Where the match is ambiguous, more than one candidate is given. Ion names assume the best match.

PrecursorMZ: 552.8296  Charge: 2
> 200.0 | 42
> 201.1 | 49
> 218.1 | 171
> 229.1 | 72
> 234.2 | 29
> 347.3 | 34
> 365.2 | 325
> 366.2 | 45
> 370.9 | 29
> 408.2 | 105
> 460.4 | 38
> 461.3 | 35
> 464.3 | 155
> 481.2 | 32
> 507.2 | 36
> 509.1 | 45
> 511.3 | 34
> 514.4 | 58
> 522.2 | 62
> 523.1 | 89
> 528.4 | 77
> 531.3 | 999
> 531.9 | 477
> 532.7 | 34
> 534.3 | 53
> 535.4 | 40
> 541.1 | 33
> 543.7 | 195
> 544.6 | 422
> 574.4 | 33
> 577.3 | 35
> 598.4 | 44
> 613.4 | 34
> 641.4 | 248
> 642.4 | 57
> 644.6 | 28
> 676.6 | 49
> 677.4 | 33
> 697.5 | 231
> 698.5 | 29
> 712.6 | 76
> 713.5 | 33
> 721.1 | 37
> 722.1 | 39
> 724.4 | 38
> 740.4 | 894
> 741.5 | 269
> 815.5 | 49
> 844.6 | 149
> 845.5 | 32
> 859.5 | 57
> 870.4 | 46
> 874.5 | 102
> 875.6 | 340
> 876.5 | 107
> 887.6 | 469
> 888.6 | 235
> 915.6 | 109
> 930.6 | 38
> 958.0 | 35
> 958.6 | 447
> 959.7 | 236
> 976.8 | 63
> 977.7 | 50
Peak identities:
- 218.1: y2
- 365.2: y3
- 464.3: y4
- 577.3: y5
- 676.6: y6
- 528.4: b4
- 641.4: b5
- 740.4: b6
- 887.6: b7
- 958.6: b8
- 347.3: y3-H2O
- 815.5: y7-NH3
- 511.3: b4-NH3
- 870.4: b7-NH3
- 613.4: a5
- 930.6: a8
- 543.7: precursor-H2O^2
- 366.2: y3 13C
- 642.4: b5 13C
- 741.5: b6 13C
- 888.6: b7 13C
- 959.7: b8 13C
Candidate: [Carbamyl]-TQRVLVFAK (0.80); or other (0.20)
Measured neutral mass: 1103.645 Da

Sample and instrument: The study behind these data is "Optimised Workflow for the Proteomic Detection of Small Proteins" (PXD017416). Organism: Bacillus subtilis subsp. subtilis str. 168. Recorded for this sample: strain: 168 trp+; material: cells; extract: Lys-C digest; method: LTQ Orbitrap Elite, CID. The experiment used CID for fragmentation. Expect fragment mass errors of up to 0.5 m/z.